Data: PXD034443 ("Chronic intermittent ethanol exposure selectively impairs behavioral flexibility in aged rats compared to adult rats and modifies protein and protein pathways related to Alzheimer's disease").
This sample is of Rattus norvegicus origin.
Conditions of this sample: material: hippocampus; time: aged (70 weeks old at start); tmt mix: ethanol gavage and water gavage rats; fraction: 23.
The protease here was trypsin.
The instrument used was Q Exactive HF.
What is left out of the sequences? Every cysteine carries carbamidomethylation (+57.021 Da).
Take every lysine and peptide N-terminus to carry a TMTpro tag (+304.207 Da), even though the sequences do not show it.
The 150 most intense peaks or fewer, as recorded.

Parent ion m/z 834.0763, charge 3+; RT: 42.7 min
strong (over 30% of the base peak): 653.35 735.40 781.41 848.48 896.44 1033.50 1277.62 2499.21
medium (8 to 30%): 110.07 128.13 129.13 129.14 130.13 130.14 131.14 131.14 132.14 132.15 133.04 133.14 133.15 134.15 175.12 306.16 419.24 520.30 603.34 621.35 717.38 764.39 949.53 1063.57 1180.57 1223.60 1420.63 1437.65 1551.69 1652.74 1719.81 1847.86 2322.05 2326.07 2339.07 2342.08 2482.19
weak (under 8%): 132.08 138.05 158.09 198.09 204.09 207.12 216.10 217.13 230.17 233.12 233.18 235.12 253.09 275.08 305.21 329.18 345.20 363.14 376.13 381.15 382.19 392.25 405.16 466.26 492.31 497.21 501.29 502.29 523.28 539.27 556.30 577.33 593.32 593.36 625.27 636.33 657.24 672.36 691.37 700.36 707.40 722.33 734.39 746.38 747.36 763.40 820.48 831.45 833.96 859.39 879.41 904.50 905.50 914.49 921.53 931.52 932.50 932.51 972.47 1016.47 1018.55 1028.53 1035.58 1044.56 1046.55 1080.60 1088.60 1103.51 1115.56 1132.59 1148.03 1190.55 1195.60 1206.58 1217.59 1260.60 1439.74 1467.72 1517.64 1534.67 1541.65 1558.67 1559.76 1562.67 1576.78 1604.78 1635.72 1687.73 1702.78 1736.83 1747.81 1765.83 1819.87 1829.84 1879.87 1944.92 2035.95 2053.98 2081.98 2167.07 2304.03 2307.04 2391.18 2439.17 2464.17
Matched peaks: {"110.07": "immonium H", "128.13": "reporter ion", "129.13": "reporter ion", "129.14": "reporter ion", "130.13": "reporter ion", "130.14": "reporter ion", "131.14": "reporter ion", "131.14": "reporter ion", "132.14": "reporter ion", "132.15": "reporter ion", "133.04": "immonium C(cam)", "133.14": "reporter ion", "133.15": "reporter ion", "134.15": "reporter ion", "158.09": "y1-17", "175.12": "y1", "198.09": "internal TN-18", "207.12": "internal PH-28", "216.10": "internal TN", "235.12": "internal PH", "253.09": "internal HD", "275.08": "internal NC", "305.21": "whole tag", "306.16": "y2", "329.18": "internal TNL", "376.13": "internal TNC", "381.15": "internal HDQ", "382.19": "internal PFH", "392.25": "b1", "405.16": "internal CPF", "419.24": "y3", "492.31": "a2", "497.21": "internal PFHD", "520.30": "b2", "539.27": "y4-17", "556.30": "y4", "593.36": "a3", "603.34": "b3-18", "621.35": "b3", "625.27": "internal PFHDQ", "636.33": "y5-17", "653.35": "y5", "707.40": "a4", "717.38": "b4-18", "722.33": "internal PFHDQP", "735.40": "b4", "764.39": "y6-17", "781.41": "y6", "820.48": "a5", "831.45": "b5-17", "848.48": "b5", "879.41": "y7-17", "896.44": "y7", "921.53": "a6", "931.52": "b6-18", "932.50": "b6-17", "949.53": "b6", "1016.47": "y8-17", "1033.50": "y8", "1035.58": "a7", "1046.55": "b7-17", "1063.57": "b7", "1180.57": "y9", "1195.60": "a8", "1206.58": "b8-17", "1223.60": "b8", "1260.60": "y10-17", "1277.62": "y10", "1420.63": "y11-17", "1437.65": "y11", "1467.72": "b10", "1534.67": "y12-17", "1551.69": "y12", "1576.78": "a11", "1604.78": "b11", "1635.72": "y13-17", "1652.74": "y13", "1702.78": "b12-17", "1719.81": "b12", "1747.81": "y14-18", "1765.83": "y14", "1819.87": "a13", "1829.84": "b13-18", "1847.86": "b13", "1879.87": "y15", "1944.92": "b14", "2053.98": "a15", "2081.98": "b15"}
Candidate peptides:
1. SQTNLTNCPFHDQPHLMR	0.99
Chemical formula: C100[13C]7H167N31[15N]2O32S2 | Precursor mass error: -0.0 ppm | Backbone bonds with an ion: 17 of 17 | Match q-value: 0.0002 | Precursor neutral mass: 2499.207 Da